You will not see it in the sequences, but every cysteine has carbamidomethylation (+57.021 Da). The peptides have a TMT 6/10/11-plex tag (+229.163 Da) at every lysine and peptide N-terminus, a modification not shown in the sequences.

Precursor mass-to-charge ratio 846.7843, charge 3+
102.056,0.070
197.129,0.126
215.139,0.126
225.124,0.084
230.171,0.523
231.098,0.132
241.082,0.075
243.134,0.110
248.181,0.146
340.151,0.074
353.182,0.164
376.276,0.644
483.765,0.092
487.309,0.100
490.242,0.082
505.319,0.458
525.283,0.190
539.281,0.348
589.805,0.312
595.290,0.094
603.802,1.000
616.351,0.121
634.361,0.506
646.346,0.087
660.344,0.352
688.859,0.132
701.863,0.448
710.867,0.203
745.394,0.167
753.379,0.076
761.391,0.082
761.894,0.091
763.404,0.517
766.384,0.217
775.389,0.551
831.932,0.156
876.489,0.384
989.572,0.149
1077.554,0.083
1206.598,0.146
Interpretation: RFEETGQELTELLEEEK
Estimated probability: 0.99
PTMs: only the fixed ones
Theoretical neutral mass: 2537.3267 Da
Share of listed intensity explained: 83%
Cleavages seen: 10 of 16
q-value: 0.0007
Measured neutral mass: 2537.331 Da
Explained peaks: y1 (376.276) | y2 (505.319) | y3 (634.361) | y4 (763.404) | y5 (876.489) | y6 (989.572) | b7 (1077.554) | b7 2+ (539.281) | b8 (1206.598) | b8 2+ (603.802) | b9 2+ (660.344) | b10 2+ (710.867) | b11 2+ (775.389) | b12 2+ (831.932) | y2-H2O (487.309) | y3-H2O (616.351) | y4-H2O (745.394) | b8-NH3 2+ (595.290) | b10-H2O 2+ (701.863) | b11-H2O 2+ (766.384) | internal-LT-H2O (197.129) | internal-LT (215.139) | internal-EL-H2O (225.124) | internal-ET (231.098) | internal-EL (243.134) | Imm-E (102.056) | whole tag (230.171)

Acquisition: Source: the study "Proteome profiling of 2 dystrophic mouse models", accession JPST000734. Source organism: Mus musculus. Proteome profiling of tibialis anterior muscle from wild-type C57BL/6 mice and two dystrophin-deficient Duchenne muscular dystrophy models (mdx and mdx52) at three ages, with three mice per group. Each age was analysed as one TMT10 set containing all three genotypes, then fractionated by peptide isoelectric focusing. Sample details: strain: C57BL/6 background; material: tibialis anterior muscle; health: mixed: healthy and Duchenne muscular dystrophy models; multiplexed genotypes: wild type, mdx, mdx52 (3 mice each); fraction: IEF fraction 29. The protein sample was treated with trypsin for digestion. For these measurements the instrument was Q Exactive and fragmentation was done by HCD.